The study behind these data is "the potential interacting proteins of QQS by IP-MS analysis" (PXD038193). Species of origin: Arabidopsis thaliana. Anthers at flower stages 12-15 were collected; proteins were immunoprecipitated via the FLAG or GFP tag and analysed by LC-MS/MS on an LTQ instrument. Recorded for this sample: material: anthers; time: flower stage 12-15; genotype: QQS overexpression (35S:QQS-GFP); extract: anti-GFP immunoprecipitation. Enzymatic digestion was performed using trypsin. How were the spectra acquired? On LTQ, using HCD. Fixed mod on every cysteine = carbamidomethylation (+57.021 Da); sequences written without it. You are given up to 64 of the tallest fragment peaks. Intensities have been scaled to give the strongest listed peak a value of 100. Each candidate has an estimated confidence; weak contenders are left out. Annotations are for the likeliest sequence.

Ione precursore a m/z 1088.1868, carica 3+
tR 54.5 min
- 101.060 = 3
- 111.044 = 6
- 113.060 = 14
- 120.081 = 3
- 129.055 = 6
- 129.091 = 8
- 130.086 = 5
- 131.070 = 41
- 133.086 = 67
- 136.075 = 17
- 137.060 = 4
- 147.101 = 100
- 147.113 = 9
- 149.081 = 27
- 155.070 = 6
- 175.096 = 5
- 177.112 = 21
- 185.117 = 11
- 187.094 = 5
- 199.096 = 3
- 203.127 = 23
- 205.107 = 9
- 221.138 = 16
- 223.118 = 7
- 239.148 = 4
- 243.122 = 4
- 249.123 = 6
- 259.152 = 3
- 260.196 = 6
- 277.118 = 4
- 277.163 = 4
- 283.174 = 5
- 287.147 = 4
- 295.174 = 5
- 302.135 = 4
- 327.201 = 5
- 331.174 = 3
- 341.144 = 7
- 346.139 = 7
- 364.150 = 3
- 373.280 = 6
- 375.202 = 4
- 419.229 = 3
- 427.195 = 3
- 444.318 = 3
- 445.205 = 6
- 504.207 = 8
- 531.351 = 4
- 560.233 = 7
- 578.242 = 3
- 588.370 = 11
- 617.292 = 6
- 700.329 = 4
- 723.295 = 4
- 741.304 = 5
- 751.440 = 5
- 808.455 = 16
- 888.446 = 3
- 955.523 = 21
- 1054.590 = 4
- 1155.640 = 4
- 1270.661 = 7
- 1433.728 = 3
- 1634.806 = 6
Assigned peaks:
mz,ion
120.081,immonium F
130.086,y1-NH3
136.075,immonium Y
147.113,y1
249.123,a2
260.196,y2
277.118,b2
302.135,internal-SVD
341.144,internal-PNE
346.139,b3-H2O
364.150,b3
373.280,y3
444.318,y4
445.205,b4-H2O
504.207,internal-YPNE
531.351,y5
560.233,b5-H2O
578.242,b5
588.370,y6
617.292,internal-PNEYI
723.295,b6-H2O
741.304,b6
751.440,y7
808.455,y8
955.523,y9
1054.590,y10
1155.640,y11
1270.661,y12
1433.728,y13
1634.806,y16
Possible identities:
- EFSVDYPNEYITAVGGSYDTVFGYGSALIK (0.99)
Formula: C151H216N32O49
Precursor error: -0.3 ppm
Backbone bonds with an ion: 18 of 29
Measured neutral mass: 3261.539 Da